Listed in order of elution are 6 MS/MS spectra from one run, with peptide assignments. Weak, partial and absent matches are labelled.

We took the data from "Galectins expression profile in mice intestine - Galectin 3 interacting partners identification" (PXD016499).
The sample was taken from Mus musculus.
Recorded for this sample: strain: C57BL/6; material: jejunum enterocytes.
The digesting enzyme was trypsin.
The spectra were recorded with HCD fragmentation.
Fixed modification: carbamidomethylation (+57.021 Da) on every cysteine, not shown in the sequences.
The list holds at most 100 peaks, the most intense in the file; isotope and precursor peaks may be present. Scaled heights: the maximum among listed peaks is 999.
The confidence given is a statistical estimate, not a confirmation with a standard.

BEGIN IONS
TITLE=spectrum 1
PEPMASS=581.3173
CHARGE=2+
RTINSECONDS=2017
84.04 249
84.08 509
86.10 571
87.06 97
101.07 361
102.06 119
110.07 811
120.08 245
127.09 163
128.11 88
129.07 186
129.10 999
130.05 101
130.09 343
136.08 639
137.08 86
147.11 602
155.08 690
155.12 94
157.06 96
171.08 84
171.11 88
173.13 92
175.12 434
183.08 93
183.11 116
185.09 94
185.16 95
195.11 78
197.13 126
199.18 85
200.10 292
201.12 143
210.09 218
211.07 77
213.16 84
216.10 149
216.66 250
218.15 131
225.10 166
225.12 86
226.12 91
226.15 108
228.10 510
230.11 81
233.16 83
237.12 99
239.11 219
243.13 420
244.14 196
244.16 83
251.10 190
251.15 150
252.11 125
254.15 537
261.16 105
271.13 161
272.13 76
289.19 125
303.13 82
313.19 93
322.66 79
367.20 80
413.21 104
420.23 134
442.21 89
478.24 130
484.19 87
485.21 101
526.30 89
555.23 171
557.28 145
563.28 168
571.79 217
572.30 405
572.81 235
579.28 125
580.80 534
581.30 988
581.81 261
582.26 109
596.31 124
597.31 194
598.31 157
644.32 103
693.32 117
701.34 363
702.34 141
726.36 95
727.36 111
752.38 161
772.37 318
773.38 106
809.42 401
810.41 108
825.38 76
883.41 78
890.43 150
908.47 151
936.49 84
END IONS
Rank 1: [+26.0157]-AGVVGPELHEK (70%)
Explained peaks:
129.10	y1-H2O
110.07	H immonium
155.08	b2
147.11	y1
86.10	L/I immonium
254.15	b3
84.08	K-NH3 immonium
572.30	precursor-H2O++
809.42	y7
130.09	y1-NH3
84.04	E-H2O immonium
572.81	precursor-H2O++ isotope
127.09	a2
752.38	y6
908.47	y8
102.06	E immonium
226.15	a3
810.41	y7 isotope
413.21	y3
313.19	int. GVVG
526.30	y4

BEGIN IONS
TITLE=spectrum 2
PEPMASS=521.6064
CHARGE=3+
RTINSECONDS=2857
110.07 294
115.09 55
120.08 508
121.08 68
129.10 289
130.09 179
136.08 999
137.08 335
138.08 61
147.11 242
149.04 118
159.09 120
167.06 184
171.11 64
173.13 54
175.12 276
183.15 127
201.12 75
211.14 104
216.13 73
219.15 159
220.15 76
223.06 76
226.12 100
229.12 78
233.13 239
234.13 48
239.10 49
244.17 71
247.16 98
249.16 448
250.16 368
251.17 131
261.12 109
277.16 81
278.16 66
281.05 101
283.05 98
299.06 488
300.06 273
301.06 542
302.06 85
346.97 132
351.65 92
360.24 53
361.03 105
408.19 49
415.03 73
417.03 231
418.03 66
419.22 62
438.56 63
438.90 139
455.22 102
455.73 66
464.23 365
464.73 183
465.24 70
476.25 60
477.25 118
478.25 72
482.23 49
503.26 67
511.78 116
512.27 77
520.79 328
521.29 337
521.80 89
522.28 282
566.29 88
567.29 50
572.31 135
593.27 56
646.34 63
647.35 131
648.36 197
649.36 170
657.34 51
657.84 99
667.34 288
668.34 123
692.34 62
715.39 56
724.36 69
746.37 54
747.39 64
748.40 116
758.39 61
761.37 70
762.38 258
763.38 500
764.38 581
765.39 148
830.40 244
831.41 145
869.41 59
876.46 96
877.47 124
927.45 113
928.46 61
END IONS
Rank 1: no confident match

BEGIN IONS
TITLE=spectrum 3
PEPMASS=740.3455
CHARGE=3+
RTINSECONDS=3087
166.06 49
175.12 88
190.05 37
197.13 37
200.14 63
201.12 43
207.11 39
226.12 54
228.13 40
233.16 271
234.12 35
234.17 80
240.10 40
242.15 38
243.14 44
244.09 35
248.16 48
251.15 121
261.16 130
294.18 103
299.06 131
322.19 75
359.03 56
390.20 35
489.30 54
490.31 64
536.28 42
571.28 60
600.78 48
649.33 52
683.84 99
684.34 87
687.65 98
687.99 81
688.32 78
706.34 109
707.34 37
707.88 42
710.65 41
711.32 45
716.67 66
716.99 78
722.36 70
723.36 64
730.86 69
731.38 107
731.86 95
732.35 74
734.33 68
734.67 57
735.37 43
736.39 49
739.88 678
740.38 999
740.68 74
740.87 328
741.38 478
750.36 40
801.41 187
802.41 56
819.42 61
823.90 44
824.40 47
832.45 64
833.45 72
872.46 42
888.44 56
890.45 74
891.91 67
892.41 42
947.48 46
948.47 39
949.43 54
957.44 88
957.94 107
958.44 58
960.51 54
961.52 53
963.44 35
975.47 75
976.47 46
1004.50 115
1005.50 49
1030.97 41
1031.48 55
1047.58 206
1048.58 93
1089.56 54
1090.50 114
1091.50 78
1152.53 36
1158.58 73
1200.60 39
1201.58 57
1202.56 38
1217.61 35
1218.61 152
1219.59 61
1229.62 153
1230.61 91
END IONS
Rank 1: ASFNH[+15.9949]FDKDHGGALGPEEFK (90%)
Explained peaks:
801.41	y7-H2O
1004.50	y10
706.34	y6
957.94	y17++ isotope
294.18	y2
683.84	y13-H2O++
687.65	y18+++
957.44	y17++
684.34	y13-H2O++ isotope
687.99	y18+++ isotope
716.99	y19+++ isotope
688.32	y18+++ 2nd isotope
890.45	y8
734.33	precursor-H2O+++
891.91	y16-NH3++
716.67	y19+++
819.42	y7
571.28	y11++
958.44	y17++ 2nd isotope
734.67	precursor-H2O+++ isotope
802.41	y7-H2O isotope
1031.48	y18++ isotope
649.33	y5
1005.50	y10 isotope
824.40	y15++ isotope
947.48	y9
823.90	y15++
892.41	y16-NH3++ isotope
872.46	y8-H2O
1030.97	y18++
750.36	y14++
242.15	int. GAL
707.34	y6 isotope
963.44	b8

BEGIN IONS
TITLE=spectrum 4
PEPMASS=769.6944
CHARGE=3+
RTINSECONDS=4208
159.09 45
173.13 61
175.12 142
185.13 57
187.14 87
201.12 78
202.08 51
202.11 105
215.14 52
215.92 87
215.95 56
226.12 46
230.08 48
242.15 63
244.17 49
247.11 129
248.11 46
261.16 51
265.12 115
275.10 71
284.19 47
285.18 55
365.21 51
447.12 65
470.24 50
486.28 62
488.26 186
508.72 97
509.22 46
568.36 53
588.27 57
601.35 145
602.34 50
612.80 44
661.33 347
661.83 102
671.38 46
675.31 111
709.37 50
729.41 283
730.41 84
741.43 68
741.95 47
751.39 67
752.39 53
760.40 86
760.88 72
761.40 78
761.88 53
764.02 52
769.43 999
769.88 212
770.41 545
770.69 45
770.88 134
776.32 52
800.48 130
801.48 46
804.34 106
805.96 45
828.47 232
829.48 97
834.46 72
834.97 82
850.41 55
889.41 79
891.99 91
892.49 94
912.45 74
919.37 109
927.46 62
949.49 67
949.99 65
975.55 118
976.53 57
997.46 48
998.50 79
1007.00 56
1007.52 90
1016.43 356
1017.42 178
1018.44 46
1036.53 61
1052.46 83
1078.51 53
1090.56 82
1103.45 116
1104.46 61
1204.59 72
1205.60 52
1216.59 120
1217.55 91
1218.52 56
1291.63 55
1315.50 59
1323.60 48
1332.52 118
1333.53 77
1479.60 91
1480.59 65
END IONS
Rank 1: RSPFLQVFN[+0.9840]NSPDESSYYR (90%); alternatively RSPFLQVFNN[+0.9840]SPDESSYYR (5%)
The peaks do not settle the modification site.
Explained peaks (best match):
1016.43	y8
729.41	b6
828.47	b7
488.26	b4
1017.42	y8 isotope
601.35	b5
175.12	y1
800.48	a7
1332.52	y11
975.55	b8
1103.45	y9
675.31	y5
919.37	y7
804.34	y6
829.48	b7 isotope
508.72	y8++
1479.60	y12
730.41	b6 isotope
1090.56	b9
1333.53	y11 isotope
1204.59	b10
1480.59	y12 isotope
1104.46	y9 isotope
1315.50	y11-NH3
588.27	y4
1291.63	b11
1205.60	b10 isotope
764.02	precursor-NH3+++
365.21	b6++
1018.44	y8 2nd isotope
801.48	a7 isotope
509.22	y8++ isotope

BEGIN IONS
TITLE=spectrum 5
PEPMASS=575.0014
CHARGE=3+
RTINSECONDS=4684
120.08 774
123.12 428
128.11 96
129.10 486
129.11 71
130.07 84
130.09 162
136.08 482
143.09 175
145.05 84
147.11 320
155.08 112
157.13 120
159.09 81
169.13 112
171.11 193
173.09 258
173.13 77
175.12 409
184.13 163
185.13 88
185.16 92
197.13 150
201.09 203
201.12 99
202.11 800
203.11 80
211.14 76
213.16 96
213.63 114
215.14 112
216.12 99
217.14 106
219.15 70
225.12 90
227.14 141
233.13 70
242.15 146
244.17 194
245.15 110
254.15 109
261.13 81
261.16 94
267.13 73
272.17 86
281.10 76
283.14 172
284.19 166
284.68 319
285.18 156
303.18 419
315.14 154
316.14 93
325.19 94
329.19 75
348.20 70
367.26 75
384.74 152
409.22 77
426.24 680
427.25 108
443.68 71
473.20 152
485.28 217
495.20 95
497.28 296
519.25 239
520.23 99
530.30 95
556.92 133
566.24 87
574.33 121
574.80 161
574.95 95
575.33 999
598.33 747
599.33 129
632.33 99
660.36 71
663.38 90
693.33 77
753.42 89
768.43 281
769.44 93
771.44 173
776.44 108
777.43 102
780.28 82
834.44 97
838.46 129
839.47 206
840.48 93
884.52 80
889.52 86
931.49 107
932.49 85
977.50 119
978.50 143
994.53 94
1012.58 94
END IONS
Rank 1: [+42.0106]-AKPVVSFIAGITAPPGR (75%); alternatively AK[+42.0106]PVVSFIAGITAPPGR (5%)
The peaks do not settle the modification site.
Explained peaks (best match):
120.08	F immonium
598.33	y6
426.24	y4
175.12	y1
497.28	y5
768.43	y8
839.47	y9
771.44	b7
242.15	b2
599.33	y6 isotope
213.63	y4++
427.25	y4 isotope
530.30	int. PVVSF
1012.58	b10
840.48	y9 isotope
769.44	y8 isotope
225.12	b2-NH3
753.42	b7-H2O
884.52	b8
409.22	y4-NH3
329.19	y3
129.11	R immonium

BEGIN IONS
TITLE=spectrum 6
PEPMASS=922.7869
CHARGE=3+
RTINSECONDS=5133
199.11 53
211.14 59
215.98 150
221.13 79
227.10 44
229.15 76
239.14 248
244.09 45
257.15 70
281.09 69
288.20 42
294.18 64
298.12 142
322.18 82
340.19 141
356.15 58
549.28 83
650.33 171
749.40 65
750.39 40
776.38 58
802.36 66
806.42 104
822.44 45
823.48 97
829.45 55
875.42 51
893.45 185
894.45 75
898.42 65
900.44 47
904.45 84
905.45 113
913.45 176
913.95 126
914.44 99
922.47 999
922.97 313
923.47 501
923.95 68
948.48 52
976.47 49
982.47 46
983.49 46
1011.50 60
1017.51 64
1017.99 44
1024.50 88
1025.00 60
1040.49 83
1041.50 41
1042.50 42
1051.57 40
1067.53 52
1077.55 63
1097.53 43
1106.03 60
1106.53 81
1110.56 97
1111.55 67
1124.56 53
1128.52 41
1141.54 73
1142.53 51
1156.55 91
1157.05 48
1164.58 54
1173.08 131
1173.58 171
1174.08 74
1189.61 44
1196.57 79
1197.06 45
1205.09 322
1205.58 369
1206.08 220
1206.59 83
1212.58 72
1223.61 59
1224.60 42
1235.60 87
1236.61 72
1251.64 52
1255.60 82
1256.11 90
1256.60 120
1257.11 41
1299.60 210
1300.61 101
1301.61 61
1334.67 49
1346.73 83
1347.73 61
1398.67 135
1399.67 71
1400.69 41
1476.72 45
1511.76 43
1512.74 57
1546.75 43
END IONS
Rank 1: [+42.0106]-LTTPTYGDLNHLVSATM[+15.9949]SGVTTCLR (90%)
Explained peaks:
1205.58	y22++ isotope
1205.09	y22++
239.14	b2-H2O
1206.08	y22++ 2nd isotope
1299.60	y12
893.45	y8
1173.58	y22-CH4SO++ isotope
650.33	y5
340.19	b3-H2O
1398.67	y13
1173.08	y22-CH4SO++
1256.60	b11 isotope
806.42	y7
1300.61	y12 isotope
1156.55	y21++
1024.50	y19++
1235.60	y12-CH4SO
1206.59	y22++ 3rd isotope
1040.49	y9
549.28	y4
1255.60	b11
1106.53	y20++ isotope
1196.57	y22-NH3++
229.15	a2
1174.08	y22-CH4SO++ 2nd isotope
1141.54	y10
1236.61	y12-CH4SO isotope
1212.58	y11
1399.67	y13 isotope
257.15	b2
749.40	y6
1301.61	y12 2nd isotope
1025.00	y19++ isotope
1106.03	y20++
776.38	b7
1124.56	y21-CH4SO++
1142.53	y10 isotope
1334.67	y13-CH4SO
1157.05	y21++ isotope
1197.06	y22-NH3++ isotope
1097.53	y20-NH3++
1511.76	y14
1042.50	y9 2nd isotope
288.20	y2
1041.50	y9 isotope
750.39	y6 isotope